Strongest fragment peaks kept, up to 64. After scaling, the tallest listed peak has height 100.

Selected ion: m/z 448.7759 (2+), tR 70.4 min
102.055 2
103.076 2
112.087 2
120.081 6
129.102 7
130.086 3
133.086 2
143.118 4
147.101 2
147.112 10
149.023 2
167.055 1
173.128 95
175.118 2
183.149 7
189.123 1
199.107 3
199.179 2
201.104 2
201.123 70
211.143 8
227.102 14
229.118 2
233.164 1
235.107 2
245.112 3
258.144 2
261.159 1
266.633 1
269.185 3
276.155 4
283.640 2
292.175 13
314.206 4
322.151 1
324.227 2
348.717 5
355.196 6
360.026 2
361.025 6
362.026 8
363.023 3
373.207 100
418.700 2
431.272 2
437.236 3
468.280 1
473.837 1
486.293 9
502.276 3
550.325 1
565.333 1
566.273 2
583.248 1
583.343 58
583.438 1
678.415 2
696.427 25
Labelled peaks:
  373.207 y3
  173.128 a2
  201.123 b2
  583.343 y5
  696.427 y6
  227.102 int. PE
  292.175 y5++
  147.112 y1
  486.293 y4
  211.143 int. LP
  129.102 y1-H2O
  183.149 int. LP-CO
  355.196 y3-H2O
  348.717 y6++
  314.206 b3
  276.155 y2
  199.107 int. PE-CO
  437.236 int. PLPE
  130.086 y1-NH3
  258.144 y2-H2O
  102.055 imm(E)
  678.415 y6-H2O
  324.227 int. LLP
  468.280 y4-H2O
  565.333 y5-H2O
Assignment: SLLPLPEK (confidence 99%)
Molecular formula: C42H73N9O12 | Error: -0.7 ppm | Intensity explained: 85% | Backbone bonds with an ion: 6 of 7 | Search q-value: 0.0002 | Organism: Marchantia polymorpha | Residues whose order the peaks leave open: S1-L2

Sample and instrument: Taxon: Marchantia polymorpha. For digestion, trypsin was used. Spectra from Q Exactive Plus, fragmentation method HCD.